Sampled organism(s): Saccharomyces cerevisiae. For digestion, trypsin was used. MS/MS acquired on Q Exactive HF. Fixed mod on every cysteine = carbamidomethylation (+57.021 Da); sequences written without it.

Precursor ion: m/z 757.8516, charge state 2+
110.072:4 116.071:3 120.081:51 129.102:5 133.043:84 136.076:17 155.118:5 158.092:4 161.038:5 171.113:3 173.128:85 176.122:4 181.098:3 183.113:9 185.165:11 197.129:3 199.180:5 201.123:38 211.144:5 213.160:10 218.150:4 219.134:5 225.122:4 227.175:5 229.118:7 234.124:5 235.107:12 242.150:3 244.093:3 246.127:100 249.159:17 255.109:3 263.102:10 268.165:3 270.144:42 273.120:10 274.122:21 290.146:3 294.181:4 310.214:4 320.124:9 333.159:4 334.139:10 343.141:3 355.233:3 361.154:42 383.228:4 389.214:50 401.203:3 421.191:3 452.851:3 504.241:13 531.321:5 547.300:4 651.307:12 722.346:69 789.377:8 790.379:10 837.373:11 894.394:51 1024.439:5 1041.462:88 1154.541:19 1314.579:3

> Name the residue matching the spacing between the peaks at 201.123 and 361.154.
With a residue mass of 160.031, cysteine (C) with carbamidomethylation matches the gap of 160.031.

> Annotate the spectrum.
120.08 Imm-F | 133.04 Imm-C(cam) | 158.09 y1-NH3 | 173.13 a2 | 183.11 b2-H2O | 201.12 b2 | 235.11 internal FD-CO | 244.09 internal GDA | 246.13 internal IC-CO | 263.10 internal FD | 273.12 y2-NH3 | 274.12 internal IC | 290.15 y2 | 320.12 internal FGD | 333.16 a3 | 334.14 internal DAF | 343.14 b3-H2O | 361.15 b3 | 389.21 y3 | 421.19 internal CIF | 504.24 y4 | 651.31 y5 | 722.35 y6 | 837.37 y7 | 894.39 y8 | 1024.44 y9-NH3 | 1041.46 y9 | 1154.54 y10 | 1314.58 y11

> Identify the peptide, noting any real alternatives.
SICIFGDAFDVDR
Certainty: very high, 99%

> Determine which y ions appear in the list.
y2, y3, y4, y5, y6, y7, y8, y9, y10 and y11.

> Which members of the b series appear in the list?
b2 and b3.

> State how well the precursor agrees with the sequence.
Since the calculated m/z is 757.8508, the error works out to +1.0 ppm.